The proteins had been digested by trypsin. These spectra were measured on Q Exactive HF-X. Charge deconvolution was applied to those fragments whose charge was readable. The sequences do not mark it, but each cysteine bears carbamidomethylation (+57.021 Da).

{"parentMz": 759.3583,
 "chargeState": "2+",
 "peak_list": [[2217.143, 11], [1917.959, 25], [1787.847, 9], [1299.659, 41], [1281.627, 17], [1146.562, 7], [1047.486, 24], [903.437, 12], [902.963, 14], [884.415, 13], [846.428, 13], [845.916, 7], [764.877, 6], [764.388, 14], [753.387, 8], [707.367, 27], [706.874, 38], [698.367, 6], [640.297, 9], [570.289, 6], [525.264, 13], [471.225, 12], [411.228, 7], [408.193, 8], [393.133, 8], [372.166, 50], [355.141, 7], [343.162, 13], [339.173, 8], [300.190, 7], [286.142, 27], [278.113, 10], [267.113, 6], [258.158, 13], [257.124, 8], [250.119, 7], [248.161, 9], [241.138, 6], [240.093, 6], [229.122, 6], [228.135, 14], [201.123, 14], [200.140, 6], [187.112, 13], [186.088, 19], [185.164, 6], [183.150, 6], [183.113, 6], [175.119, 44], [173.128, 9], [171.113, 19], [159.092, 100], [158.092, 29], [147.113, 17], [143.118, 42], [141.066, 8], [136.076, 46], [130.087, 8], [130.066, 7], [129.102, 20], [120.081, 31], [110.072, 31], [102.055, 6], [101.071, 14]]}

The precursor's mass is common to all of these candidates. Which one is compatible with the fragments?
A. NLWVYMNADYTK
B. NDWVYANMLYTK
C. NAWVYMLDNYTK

Candidate C. Matching the b and y ions to the spectrum gives 4 for A, 3 for B and 11 for C.

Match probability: 0.99
Peak annotations: 129.102: y1-18 | 130.087: y1-17 | 136.076: immonium Y | 147.113: y1 | 158.092: a2 | 159.092: immonium W | 186.088: b2 | 248.161: y2 | 343.162: internal LDN | 355.141: b3-17 | 372.166: b3 | 408.193: internal YML | 411.228: y3 | 525.264: y4 | 640.297: y5 | 753.387: y6 | 884.415: y7 | 1047.486: y8 | 1146.562: y9